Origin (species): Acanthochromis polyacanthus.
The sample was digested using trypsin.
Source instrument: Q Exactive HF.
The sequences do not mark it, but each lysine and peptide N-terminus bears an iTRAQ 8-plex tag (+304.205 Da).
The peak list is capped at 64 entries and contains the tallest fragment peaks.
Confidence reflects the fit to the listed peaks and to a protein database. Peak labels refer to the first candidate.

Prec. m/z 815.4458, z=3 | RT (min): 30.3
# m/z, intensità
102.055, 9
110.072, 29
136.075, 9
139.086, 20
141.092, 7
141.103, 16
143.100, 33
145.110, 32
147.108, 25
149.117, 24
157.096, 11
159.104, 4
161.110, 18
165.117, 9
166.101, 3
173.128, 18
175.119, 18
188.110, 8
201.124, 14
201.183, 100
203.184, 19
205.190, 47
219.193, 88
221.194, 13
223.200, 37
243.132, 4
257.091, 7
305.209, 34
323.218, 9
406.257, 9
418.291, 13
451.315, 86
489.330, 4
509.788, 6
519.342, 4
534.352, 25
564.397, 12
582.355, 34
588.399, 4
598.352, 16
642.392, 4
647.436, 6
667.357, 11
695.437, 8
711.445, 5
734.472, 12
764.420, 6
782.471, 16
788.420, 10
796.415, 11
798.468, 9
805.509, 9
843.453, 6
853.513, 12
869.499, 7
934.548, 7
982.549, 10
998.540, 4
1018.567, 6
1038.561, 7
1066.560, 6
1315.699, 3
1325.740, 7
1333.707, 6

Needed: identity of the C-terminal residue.
Lysine [K].

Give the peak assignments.
102.055  immonium E
406.257  b1
451.315  y1
509.788  b6++
519.342  b2
534.352  y2-CH4SO
598.352  y2
647.436  y3-CH4SO
667.357  b9++
711.445  y3
734.472  y4-CH4SO
788.420  b11++
798.468  y4
805.509  y5-CH4SO
869.499  y5
934.548  y6-CH4SO
998.540  y6
1018.567  b6
1315.699  b9-H2O
1333.707  b9

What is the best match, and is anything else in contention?
TIRPMDVESIEASLM[Oxidation]K
Chance of being right: 0.99